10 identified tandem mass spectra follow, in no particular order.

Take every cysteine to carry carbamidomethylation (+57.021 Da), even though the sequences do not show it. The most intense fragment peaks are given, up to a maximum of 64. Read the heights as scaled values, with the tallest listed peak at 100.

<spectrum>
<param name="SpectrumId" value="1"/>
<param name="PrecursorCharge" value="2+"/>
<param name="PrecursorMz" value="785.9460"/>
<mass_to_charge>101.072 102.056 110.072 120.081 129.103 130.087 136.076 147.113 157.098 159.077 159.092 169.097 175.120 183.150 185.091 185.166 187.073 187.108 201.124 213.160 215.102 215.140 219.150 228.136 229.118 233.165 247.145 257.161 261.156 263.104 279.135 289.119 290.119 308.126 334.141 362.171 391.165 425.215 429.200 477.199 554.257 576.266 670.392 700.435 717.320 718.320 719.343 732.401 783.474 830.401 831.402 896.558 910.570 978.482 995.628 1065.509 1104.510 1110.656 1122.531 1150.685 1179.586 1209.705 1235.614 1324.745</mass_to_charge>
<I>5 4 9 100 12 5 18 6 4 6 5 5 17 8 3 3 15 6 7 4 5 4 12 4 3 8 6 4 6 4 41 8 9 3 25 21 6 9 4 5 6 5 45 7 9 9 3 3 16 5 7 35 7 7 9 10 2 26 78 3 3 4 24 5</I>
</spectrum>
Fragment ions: 102.056 imm(E) | 120.081 imm(F) | 159.077 int. GE-28 | 175.120 y1 | 185.166 int. VL-28 | 187.073 int. GE | 187.108 int. DV-28 | 213.160 int. VL | 215.102 int. DV | 219.150 a2 | 247.145 b2 | 257.161 y2-17 | 263.104 int. FD | 362.171 b3 | 429.200 int. DVDV | 477.199 int. FDVD | 576.266 b5 | 670.392 y6 | 783.474 y7 | 896.558 y8 | 995.628 y9 | 1110.656 y10 | 1324.745 y12
Call: VFDVDVLLPGELVR - 99%
Molecular formula: C73H119N17O21
Residues the ladder does not order: V1-F2, P9-V13

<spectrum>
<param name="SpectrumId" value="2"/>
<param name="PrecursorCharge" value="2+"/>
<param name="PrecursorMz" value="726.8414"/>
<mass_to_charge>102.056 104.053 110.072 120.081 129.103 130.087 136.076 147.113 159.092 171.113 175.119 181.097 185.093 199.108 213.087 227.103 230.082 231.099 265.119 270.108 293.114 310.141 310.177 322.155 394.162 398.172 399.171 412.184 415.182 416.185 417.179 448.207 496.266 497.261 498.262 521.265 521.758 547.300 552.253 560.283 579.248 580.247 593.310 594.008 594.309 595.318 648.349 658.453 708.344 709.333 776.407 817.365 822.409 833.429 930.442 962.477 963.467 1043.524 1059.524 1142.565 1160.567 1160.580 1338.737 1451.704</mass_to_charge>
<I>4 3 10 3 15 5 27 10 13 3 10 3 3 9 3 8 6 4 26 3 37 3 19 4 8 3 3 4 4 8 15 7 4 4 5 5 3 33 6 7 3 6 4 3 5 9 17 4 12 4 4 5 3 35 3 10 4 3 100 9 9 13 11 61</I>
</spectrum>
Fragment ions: 102.056 imm(E) | 120.081 imm(F) | 136.076 imm(Y) | 171.113 int. TP-28 | 175.119 y1 | 181.097 int. TP-18 | 199.108 int. TP | 213.087 int. ET-18 | 227.103 int. PE | 231.099 int. ET | 265.119 a2 | 293.114 b2 | 394.162 b3 | 412.184 int. PEGQ | 521.265 y10-18^2 | 521.758 y10-17^2 | 547.300 y5 | 648.349 y6 | 776.407 y7 | 833.429 y8 | 962.477 y9 | 1059.524 y10 | 1142.565 y11-18 | 1160.567 y11
Call: YETPEGQTPGAFR - 99%
Molecular formula: C64H93N17O22
Residues the ladder does not order: Y1-E2, P9-F12

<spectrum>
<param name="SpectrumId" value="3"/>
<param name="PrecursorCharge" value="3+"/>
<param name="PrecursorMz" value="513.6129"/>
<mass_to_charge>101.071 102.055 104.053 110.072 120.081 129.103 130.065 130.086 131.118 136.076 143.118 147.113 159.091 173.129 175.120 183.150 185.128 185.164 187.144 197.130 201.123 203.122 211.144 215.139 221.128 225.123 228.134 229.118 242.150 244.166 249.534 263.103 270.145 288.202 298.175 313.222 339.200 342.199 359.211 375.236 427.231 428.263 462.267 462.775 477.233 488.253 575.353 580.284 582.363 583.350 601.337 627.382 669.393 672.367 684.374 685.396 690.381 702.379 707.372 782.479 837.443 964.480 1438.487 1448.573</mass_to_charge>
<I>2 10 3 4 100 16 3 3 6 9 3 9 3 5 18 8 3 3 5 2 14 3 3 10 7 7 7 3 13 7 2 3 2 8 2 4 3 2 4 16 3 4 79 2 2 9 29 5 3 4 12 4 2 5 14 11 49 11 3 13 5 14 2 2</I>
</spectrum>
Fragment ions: 104.053 imm(M) | 120.081 imm(F) | 129.103 y1-18 | 130.086 y1-17 | 147.113 y1 | 201.123 y2-17 | 211.144 b2-17 | 228.134 int. VAG | 229.118 int. LD | 375.236 b3 | 462.267 b4 | 575.353 b5 | 627.382 y7-18 | 672.367 b6-18 | 685.396 y8-17 | 690.381 b6 | 964.480 y10
Call: KVFSLDM[+15.9949]GSLVAGAK - 90%
Molecular formula: C68H115N17O21S
Residues the ladder does not order: K1-F3, M7-A14

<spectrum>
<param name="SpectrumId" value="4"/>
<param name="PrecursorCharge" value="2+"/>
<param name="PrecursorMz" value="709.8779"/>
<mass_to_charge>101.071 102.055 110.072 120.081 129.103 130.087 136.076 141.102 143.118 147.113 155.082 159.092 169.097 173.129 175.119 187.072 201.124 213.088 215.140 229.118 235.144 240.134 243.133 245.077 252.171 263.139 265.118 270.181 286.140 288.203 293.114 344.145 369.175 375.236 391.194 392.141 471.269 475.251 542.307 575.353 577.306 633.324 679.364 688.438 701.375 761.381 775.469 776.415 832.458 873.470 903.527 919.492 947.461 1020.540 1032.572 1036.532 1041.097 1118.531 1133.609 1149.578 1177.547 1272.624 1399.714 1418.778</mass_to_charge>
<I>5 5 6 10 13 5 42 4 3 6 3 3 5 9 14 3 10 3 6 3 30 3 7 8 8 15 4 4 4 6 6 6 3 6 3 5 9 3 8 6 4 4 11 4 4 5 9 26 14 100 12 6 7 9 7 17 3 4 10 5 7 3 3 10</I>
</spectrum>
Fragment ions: 101.071 imm(Q) | 102.055 imm(E) | 175.119 y1 | 187.072 b2 | 286.140 b3 | 288.203 y2 | 369.175 b4-18 | 375.236 y3 | 575.353 y5 | 688.438 y6 | 775.469 y7 | 903.527 y8 | 1032.572 y9 | 1133.609 y10
Call: ADVTEQSLTVSIR - 90%
Molecular formula: C59H103N17O23
Residues the ladder does not order: A1-D2, T9-V10

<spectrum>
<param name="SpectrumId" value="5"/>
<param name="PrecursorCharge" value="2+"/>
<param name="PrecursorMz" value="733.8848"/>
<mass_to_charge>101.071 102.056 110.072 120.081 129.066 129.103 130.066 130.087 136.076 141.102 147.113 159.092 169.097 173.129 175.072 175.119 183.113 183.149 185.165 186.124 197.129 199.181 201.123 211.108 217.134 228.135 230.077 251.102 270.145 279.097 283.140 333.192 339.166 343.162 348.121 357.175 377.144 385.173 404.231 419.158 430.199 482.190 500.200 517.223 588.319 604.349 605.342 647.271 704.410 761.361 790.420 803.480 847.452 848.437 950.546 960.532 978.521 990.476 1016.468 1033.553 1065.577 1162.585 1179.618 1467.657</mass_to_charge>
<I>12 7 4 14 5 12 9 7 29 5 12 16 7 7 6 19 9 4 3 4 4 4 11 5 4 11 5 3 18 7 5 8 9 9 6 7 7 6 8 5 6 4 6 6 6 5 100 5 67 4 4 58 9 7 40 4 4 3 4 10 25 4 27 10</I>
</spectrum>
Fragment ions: 120.081 imm(F) | 173.129 int. SL-28 | 175.072 b2 | 175.119 y1 | 183.113 int. SL-18 | 197.129 int. VP | 201.123 int. SL | 228.135 int. LN | 230.077 int. ND | 270.145 b3-18 | 343.162 int. LND | 377.144 int. NDF | 385.173 b4-17 | 500.200 b5-17 | 517.223 b5 | 588.319 y5-17 | 605.342 y5 | 647.271 b6-17 | 704.410 y6 | 803.480 y7 | 950.546 y8 | 1065.577 y9 | 1162.585 y10-17 | 1179.618 y10
Call: SSLNDFVVPFSVR - 99%
Molecular formula: C67H103N17O20
Residues the ladder does not order: P9-V12

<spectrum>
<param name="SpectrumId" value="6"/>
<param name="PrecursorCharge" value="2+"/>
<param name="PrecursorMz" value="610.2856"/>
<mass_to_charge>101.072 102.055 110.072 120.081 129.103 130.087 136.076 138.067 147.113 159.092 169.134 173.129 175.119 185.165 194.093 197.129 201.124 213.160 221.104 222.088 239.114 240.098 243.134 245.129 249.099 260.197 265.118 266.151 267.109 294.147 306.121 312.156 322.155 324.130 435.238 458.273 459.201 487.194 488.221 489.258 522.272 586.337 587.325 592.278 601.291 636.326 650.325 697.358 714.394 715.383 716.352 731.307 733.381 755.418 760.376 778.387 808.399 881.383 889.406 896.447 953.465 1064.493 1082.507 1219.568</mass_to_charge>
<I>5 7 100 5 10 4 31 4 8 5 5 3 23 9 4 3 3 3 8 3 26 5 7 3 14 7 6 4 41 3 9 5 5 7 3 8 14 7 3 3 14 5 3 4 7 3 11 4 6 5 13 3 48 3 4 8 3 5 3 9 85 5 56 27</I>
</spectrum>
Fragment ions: 101.072 imm(Q) | 102.055 imm(E) | 110.072 imm(H) | 120.081 imm(F) | 136.076 imm(Y) | 159.092 imm(W) | 175.119 y1 | 239.114 a2 | 245.129 int. PF | 249.099 b2-18 | 267.109 b2 | 306.121 b3-18 | 324.130 b3 | 459.201 b7^2 | 487.194 b4 | 489.258 y3 | 636.326 y4 | 716.352 y5-17 | 733.381 y5 | 896.447 y6 | 953.465 y7 | 1064.493 y8-18 | 1082.507 y8 | 1219.568 prec
Call: HEGYPFWQR - 99%
Molecular formula: C58H74N16O14
Residues the ladder does not order: none

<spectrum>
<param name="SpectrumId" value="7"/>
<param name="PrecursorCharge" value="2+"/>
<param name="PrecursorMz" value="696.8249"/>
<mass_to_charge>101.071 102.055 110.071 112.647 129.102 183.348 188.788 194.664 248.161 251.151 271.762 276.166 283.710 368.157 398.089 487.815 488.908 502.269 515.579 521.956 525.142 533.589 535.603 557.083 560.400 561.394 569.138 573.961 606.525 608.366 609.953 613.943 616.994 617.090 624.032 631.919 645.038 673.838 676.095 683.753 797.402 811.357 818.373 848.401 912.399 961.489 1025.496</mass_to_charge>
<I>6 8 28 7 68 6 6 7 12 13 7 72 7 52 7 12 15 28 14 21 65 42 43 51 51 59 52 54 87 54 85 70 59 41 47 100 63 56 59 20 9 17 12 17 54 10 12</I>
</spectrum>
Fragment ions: 102.055 imm(E) | 110.071 imm(H) | 276.166 y2 | 368.157 b3 | 811.357 y7 | 912.399 y8 | 961.489 y9-64 | 1025.496 y9
Call: TEHLTSSM[+15.9949]VDTR - 90%
Molecular formula: C55H93N17O23S
Residues the ladder does not order: T1-H3, S6-D10, T11-R12

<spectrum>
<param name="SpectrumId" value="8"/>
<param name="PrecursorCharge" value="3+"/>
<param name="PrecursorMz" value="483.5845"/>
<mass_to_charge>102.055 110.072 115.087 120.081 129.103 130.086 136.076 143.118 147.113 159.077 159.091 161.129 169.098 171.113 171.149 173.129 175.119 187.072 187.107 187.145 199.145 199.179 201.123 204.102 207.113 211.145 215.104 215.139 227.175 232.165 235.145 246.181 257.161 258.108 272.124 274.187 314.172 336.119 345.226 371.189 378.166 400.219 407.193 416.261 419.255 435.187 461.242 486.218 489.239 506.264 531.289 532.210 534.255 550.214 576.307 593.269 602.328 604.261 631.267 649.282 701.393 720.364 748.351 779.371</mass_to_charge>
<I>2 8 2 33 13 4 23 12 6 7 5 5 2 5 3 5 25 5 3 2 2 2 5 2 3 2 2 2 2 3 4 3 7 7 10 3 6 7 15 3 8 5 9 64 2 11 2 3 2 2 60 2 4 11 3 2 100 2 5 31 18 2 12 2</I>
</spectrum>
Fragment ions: 129.103 a2 | 136.076 imm(Y) | 143.118 int. VA-28 | 159.077 int. AD-28 | 171.113 int. VA | 171.149 int. VV-28 | 175.119 y1 | 187.072 int. AD | 187.107 int. VD-28 | 199.145 int. VV | 215.104 int. VD | 257.161 y2-17 | 258.108 int. ADA | 272.124 b3 | 274.187 y2 | 314.172 int. VDV | 336.119 int. GDY | 345.226 y3 | 378.166 int. DYV | 407.193 a4 | 416.261 y4 | 435.187 b4 | 506.264 a5 | 531.289 y5 | 534.255 b5 | 602.328 y6 | 631.267 b6-18 | 649.282 b6 | 701.393 y7 | 748.351 b7
Call: VGDYVDVVADAAVR - 99%
Molecular formula: C63H101N17O22
Residues the ladder does not order: V1-D3

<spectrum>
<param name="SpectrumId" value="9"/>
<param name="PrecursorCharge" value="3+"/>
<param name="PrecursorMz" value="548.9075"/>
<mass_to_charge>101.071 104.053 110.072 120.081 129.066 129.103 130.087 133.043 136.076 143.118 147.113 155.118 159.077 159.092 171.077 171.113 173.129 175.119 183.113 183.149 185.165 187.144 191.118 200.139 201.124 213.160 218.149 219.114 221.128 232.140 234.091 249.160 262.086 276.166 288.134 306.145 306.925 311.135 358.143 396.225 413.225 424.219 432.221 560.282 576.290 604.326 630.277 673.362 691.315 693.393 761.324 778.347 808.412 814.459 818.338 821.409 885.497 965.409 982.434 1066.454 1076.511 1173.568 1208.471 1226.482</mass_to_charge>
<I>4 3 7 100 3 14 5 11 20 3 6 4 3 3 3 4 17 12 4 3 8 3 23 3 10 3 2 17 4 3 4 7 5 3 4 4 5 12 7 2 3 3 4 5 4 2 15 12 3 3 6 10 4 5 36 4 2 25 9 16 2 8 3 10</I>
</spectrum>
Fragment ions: 104.053 imm(M) | 110.072 imm(H) | 120.081 imm(F) | 133.043 imm(C(cam)) | 159.077 int. AS | 173.129 int. SL-28 | 175.119 y1 | 183.113 int. SL-18 | 191.118 a2 | 201.124 int. SL | 219.114 b2 | 234.091 int. CT-28 | 262.086 int. CT | 276.166 y2 | 288.134 b3-18 | 306.145 b3 | 413.225 y3 | 630.277 y5 | 761.324 y6 | 818.338 y7 | 965.409 y8 | 1066.454 y9 | 1208.471 y10-18 | 1226.482 y10
Call: FASLCTFGMGCHTR - 99%
Molecular formula: C69H105N21O20S3
Residues the ladder does not order: F1-A2, G10-C11

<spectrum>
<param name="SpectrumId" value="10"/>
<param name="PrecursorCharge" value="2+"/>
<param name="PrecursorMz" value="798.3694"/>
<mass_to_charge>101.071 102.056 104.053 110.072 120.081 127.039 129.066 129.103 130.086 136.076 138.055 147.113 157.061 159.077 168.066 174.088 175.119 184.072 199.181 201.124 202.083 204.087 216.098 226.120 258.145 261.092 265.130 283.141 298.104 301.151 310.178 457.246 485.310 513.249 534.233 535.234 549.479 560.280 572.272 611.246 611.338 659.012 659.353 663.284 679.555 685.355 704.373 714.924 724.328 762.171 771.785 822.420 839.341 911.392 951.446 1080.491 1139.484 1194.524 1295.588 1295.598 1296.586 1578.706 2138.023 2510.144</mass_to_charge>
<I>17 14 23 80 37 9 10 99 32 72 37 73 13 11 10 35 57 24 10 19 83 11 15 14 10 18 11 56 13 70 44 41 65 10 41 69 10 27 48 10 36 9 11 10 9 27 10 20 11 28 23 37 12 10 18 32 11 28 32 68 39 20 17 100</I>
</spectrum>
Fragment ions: 102.056 imm(E) | 110.072 imm(H) | 120.081 imm(F) | 129.103 y1-18 | 130.086 y1-17 | 136.076 imm(Y) | 147.113 y1 | 174.088 a2 | 184.072 b2-18 | 201.124 int. VT | 202.083 b2 | 216.098 int. TN | 283.141 b3-18 | 301.151 b3 | 310.178 y2 | 457.246 y3 | 513.249 int. HIDF | 572.272 y4 | 685.355 y5 | 822.420 y6 | 911.392 b8 | 951.446 y7 | 1080.491 y8 | 1139.484 b10 | 1194.524 y9 | 1295.588 y10 | 1296.586 y10+i
Call: NSVTNEEHIDFYK - 99%
Molecular formula: C70H102N18O25
Residues the ladder does not order: N1-S2

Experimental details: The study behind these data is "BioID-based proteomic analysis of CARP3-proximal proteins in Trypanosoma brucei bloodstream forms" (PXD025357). Sample: Trypanosoma brucei. Peptides were produced with trypsin as the protease. Spectra were acquired on Q Exactive. Charge deconvolution was applied to those fragments whose charge was readable.